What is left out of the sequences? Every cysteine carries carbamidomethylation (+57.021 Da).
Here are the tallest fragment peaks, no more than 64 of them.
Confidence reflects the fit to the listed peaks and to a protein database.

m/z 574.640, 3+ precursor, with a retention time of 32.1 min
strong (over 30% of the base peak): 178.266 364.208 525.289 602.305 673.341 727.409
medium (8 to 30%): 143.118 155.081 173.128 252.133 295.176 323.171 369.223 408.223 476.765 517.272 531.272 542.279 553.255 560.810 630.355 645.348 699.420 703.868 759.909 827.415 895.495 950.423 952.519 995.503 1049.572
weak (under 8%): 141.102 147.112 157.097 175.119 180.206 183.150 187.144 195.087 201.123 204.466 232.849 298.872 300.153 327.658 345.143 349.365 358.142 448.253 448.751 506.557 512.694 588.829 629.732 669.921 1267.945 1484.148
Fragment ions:
int. PG: 155.08
int. LS-CO: 173.13
y(1): 175.12
b(2): 195.09
int. LS: 201.12
int. PGP: 252.13
int. APGP: 323.17
y(7) 2+: 364.21
int. PPAAA: 408.22
y(9) 2+: 448.25
y(9) 2+ isotope: 448.75
y(10) 2+: 476.77
y(5): 517.27
y(11) 2+: 525.29
y(12) 2+: 560.81
b(7): 602.31
y(6): 630.36
a(8): 645.35
b(8): 673.34
y(7): 727.41
b(10): 827.42
y(9): 895.50
y(10): 952.52
b(12): 995.50
y(11): 1049.57
Likeliest peptide: GHAPPAAAPGPAPLSSPAR - 99%
Mods: none
Calculated monoisotopic mass: 1720.9009 Da
Source protein: Transmembrane protein 163 (TMEM163, A0A096NDI7)
Position in protein: 23-41
Order not fixed by the main ion series: G1-H2, A3-A7, P11-A12, S15-A18

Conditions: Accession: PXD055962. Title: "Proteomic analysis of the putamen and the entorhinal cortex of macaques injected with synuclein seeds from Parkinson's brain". The sample: organism: Papio (baboon). The protein sample was treated with trypsin for digestion. MS2 spectra: HCD, acquired on Orbitrap Fusion Lumos.